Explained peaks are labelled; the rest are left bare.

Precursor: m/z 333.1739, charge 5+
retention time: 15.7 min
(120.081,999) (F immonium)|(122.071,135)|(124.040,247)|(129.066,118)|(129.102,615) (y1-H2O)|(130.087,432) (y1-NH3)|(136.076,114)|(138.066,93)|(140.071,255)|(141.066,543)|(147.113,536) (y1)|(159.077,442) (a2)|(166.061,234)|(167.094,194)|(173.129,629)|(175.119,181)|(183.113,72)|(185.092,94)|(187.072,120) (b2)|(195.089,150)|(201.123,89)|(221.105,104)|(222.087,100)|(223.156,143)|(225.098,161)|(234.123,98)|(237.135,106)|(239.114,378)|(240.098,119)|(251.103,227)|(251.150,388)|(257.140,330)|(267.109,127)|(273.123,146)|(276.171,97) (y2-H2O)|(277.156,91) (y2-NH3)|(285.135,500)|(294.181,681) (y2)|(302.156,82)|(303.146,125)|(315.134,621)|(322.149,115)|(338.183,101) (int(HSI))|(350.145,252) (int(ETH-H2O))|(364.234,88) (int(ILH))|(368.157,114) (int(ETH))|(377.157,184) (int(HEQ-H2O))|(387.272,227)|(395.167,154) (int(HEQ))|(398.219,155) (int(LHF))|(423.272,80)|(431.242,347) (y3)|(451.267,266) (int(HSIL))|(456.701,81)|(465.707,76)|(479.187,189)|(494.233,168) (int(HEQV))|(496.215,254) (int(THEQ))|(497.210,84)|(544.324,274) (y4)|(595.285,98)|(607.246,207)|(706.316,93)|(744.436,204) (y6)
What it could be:
* GETHEQVHSILHFK (prob. 0.90)
Molecular formula: C74H112N22O22 | Calculated mass: 1660.8322 Da | Precursor error: +0.6 ppm | Explained intensity: 45% | Cleavages seen: 6 of 13 | Source protein: Heparin cofactor 2 (SERPIND1, P05546) | Order not shown by the fragments: G1-E2, T3-H8, S9-I10

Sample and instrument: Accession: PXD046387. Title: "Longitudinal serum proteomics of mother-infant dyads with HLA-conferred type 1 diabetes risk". The material is from Homo sapiens. Recorded for this sample: material: serum; clinical group: HLA-conferred type 1 diabetes risk; time: time of delivery. Enzyme used for proteolysis: trypsin. Fragmentation by HCD; spectra measured on Q Exactive HF.